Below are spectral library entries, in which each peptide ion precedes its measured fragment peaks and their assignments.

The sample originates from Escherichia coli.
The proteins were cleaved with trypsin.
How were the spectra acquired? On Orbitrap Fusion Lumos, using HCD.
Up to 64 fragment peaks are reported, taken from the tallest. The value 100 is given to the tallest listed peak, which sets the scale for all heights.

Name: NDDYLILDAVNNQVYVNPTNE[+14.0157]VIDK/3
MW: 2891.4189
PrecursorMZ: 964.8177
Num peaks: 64
178.286 28
178.291 10
214.119 10 int VN
230.078 16 b2
235.145 5 int VY-28
262.141 12 y2
263.140 6 int VY
345.105 23 b3
357.153 6 int NNQ
375.225 13 y3
377.183 7 int YVN
392.183 7 int DYL
456.222 6 int VNNQ
465.252 14 y8^2
474.294 7 y4
480.174 7 a4
507.210 5 int DDYL
508.169 25 b4
522.274 15 y9^2
576.232 8
593.259 11 a5
604.227 7 b5-17
617.352 5 y5
621.253 46 b5
642.287 8
653.340 12 y11^2
706.343 7 a6
717.311 8 b6-17
731.396 7 y6
734.338 56 b6
738.345 6
741.354 5
744.854 10
755.370 10
794.389 19
830.397 8 b7-17
832.445 6 y7
847.422 23 b7
854.439 10
868.455 5
875.920 13
880.948 11 y15^2
925.455 7
929.497 95 y8
929.781 14
930.983 7
962.450 14 b8
1003.490 5
1023.514 9 y18^2
1033.486 17 b9
1043.540 100 y9
1071.543 6 y19-17^2
1080.056 24 y19^2
1116.556 6
1132.555 19 b10
1136.599 5 y20^2
1137.098 8 y20^2 13C
1142.608 50 y10
1230.615 5
1305.672 88 y11
1404.742 25 y12
1488.701 10 b13
1570.746 6 b14-17
1587.767 17 b14
Confidence in the match: 90%

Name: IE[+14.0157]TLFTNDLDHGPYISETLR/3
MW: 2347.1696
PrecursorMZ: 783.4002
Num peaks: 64
175.120 2 y1
178.287 4
184.134 1
187.145 5 int TL-28
197.129 5 int TL-18
215.140 3 int TL
227.103 2 int E[+14.0157]T-18
229.155 44 a2
245.114 2 int E[+14.0157]T
257.151 44 b2
314.172 2
340.188 9 b3-18
358.199 17 b3
362.209 1 int TLF
389.252 2 y3
425.278 2
443.288 2 a4
453.273 6 b4-18
471.283 4 b4
505.268 2 int E[+14.0157]TLF
586.809 4 y10^2
600.341 2 b5-18
605.327 5 y5
618.352 2 b5
644.322 2 y11^2
686.343 1
692.016 3
692.350 4 y12-17^2
698.019 3 y18^3
700.865 3 y12^2
718.412 2 y6
733.698 3
739.703 3
745.706 2 y19^3
758.379 2 y13^2
758.880 2 y13^2 13C
771.393 2
777.397 33 prec-18^3
777.731 52 prec-17^3
806.892 2 b14-18^2
815.400 10 y14^2
843.366 1
856.919 2 y15-18^2
865.924 31 y15^2
930.454 3 b8-18
930.953 5 y16-17^2
939.458 58 y16^2
978.528 8 y8
986.994 2 y17-18^2
996.000 27 y17^2
1035.550 16 y9
1037.519 4 y18-18^2
1038.019 7 y18-17^2
1043.541 1 b9-18
1044.042 2
1046.524 100 y18^2
1057.497 2
1109.048 2 y19-18^2
1114.520 1
1118.053 9 y19^2
1118.554 14 y19^2 13C
1172.609 8 y10
1287.636 4 y11
1400.718 2 y12
Confidence in the match: 90%